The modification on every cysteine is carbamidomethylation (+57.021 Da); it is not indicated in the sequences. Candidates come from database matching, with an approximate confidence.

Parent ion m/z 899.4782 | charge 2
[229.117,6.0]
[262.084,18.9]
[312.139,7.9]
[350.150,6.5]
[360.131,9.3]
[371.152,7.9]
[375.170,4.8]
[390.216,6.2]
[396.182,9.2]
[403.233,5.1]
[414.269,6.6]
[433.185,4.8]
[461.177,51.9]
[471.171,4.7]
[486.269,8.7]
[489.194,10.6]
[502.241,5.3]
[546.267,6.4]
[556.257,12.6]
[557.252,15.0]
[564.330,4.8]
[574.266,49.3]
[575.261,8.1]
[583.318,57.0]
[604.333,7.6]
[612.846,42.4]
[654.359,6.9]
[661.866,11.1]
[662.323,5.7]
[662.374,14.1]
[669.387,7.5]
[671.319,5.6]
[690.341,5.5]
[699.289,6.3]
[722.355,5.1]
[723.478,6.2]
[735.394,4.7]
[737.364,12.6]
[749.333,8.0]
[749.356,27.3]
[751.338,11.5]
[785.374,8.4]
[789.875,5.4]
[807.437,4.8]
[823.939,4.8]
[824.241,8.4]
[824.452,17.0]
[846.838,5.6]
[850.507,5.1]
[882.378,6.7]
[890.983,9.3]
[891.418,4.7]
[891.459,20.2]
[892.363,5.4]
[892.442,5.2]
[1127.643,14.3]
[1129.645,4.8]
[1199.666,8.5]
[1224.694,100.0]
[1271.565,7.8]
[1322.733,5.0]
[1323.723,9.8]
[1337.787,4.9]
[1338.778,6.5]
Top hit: TCAQLPPCFPIKIPR
Match confidence: highly likely
Other possibilities: nothing close
Modifications: only the fixed ones; Formula: C81H132N22O20S2; Mass error: -0.6 ppm; Matched intensity: 47%; Backbone bonds with an ion: 5 of 14; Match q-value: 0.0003; Organism: Mus musculus
Annotation: b2 at 262.084 | int CAQ at 360.131 | a4 at 433.185 | b4 at 461.177 | a5 at 546.267 | b5-H2O at 556.257 | y9 2+ at 564.330 | b5 at 574.266 | y10-NH3 2+ at 604.333 | y10 2+ at 612.846 | y11 2+ at 669.387 | b6 at 671.319 | y6 at 723.478 | b7-NH3 at 751.338 | prec-NH3 2+ at 890.983 | y9 at 1127.643 | y10 at 1224.694 | y11 at 1337.787

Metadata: This sample is of Mus musculus origin. The study asks how macrophage metabolism and proteome are reprogrammed in two mouse models of beta-globin disorders: Berkeley sickle cell mice (Berk-ss) and beta-thalassemia mice (Hbbth3/+). Both are compared with background C57BL6/J mice. Spleen macrophages, liver macrophages and peripheral blood mononuclear cells were profiled by metabolomics and proteomics. Sample details: material: spleen macrophages; health: beta-thalassemia; genotype: Hbbth3/+ (heterozygous beta1/beta2 globin deletion). The enzyme used for digestion was trypsin. Measured on timsTOF Pro 2.